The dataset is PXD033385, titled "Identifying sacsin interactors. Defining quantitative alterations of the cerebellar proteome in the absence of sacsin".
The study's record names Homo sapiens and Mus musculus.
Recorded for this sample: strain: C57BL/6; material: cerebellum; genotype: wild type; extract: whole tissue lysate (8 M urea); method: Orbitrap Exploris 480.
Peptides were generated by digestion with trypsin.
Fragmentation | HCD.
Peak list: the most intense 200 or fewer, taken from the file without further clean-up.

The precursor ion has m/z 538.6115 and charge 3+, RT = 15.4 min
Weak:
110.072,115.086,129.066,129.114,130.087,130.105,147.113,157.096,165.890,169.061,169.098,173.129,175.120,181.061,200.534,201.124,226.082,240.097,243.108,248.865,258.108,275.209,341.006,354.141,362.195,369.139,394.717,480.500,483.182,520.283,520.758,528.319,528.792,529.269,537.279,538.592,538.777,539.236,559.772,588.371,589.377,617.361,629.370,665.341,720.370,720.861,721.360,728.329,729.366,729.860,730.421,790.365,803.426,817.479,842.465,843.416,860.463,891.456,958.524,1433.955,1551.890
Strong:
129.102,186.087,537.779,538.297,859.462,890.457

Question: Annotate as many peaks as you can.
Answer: y1 +K at 147.113; y5 at 528.319; y6 +T at 629.370; y7 +T at 730.421; y8 +E at 859.462; y9 +V at 958.524; y12(2+) +NQE at 665.341; y13(2+) +Q at 729.366; b2 +GV at 157.096; y1-17 at 130.087; y13-18(2+) at 720.370; y13-17(2+) at 720.861; a2 at 129.102; int(GA) at 129.066; int(QE-18) at 240.097; int(QN) at 243.108; int(QE) at 258.108; immonium R at 129.114; a2 isotope at 130.105; y13-17(2+) isotope at 721.360; y8 isotope at 860.463

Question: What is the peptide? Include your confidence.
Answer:
#1 GVQNQEVETTGARPK: very high

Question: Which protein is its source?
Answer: BTB/POZ domain-containing protein 8 (Btbd8, D3YUB6, Mus musculus), residues 670 to 684.

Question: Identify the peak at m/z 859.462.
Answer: The ion y8 gives the peak at m/z 859.462; it corresponds to the last 8 residues (ETTGARPK), charge 1+.

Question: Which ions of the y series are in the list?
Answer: y1, y5, y6, y7, y8, y9, y12 and y13.